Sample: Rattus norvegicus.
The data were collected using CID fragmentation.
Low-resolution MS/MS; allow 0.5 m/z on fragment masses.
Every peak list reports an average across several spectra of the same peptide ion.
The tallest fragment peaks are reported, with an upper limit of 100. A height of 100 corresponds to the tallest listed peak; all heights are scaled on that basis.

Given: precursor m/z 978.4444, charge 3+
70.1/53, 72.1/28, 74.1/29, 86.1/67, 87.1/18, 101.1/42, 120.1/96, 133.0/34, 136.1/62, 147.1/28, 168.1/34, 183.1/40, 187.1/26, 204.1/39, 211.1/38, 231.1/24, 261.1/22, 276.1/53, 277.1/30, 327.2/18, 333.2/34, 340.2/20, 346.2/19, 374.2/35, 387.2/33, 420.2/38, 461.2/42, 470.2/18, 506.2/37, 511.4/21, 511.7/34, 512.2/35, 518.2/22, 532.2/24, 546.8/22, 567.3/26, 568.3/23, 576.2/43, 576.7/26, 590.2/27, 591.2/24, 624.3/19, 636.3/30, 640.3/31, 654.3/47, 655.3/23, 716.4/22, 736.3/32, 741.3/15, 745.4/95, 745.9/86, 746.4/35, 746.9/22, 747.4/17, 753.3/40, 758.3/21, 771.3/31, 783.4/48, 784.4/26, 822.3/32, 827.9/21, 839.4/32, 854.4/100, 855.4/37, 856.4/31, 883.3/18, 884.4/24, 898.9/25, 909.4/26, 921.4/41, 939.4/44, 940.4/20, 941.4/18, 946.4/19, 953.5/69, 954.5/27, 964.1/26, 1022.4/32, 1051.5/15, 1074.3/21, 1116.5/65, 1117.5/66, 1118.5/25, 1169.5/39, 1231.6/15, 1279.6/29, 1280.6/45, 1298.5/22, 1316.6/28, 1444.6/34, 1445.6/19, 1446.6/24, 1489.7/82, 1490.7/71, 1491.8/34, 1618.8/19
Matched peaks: 854.4 -> y8, 120.1 -> immonium F, 745.4 -> y13^2, 1489.7 -> y13, 1490.7 -> y13 iso1, 953.5 -> y9, 86.1 -> immonium L/I, 1116.5 -> y10, 136.1 -> immonium Y, 70.1 -> immonium P, 783.4 -> y7, 654.3 -> y6, 939.4 -> b8, 461.2 -> b4, 921.4 -> b8-H2O, 753.3 -> b6, 1169.5 -> b10, 420.2 -> y4, 855.4 -> y8 iso1, 333.2 -> y3 or b3, 1444.6 -> b12, 1022.4 -> b9-H2O, 822.3 -> b7-H2O, 771.3 -> b13^2, 640.3 -> y11^2, 636.3 -> y6-H2O, 1279.6 -> y11, 74.1 -> a1 or y1^2, 1316.6 -> b11, 72.1 -> immonium V, 147.1 -> y1, 954.5 -> y9 iso1, 590.2 -> b5, 784.4 -> y7 iso1, 909.4 -> b15^2, 567.3 -> y5, 231.1 -> b4^2, 655.3 -> y6 iso1, 1298.5 -> b11-H2O, 827.9 -> b14^2, 940.4 -> b8 iso1, 1445.6 -> b12 iso1, 883.3 -> y15^2, 470.2 -> b8^2
Likeliest peptide: TAC[Carbamidomethyl]QEYSVTEFQPLYYVAESFSDAK (almost certain, 99%)
Molecular formula: C132H189N29O45S | Monoisotopic mass: 2932.3113 Da | Taxon: Rattus norvegicus | Order not shown by the fragments: T1-Q4, S7-V8, T9-E10, S22-A24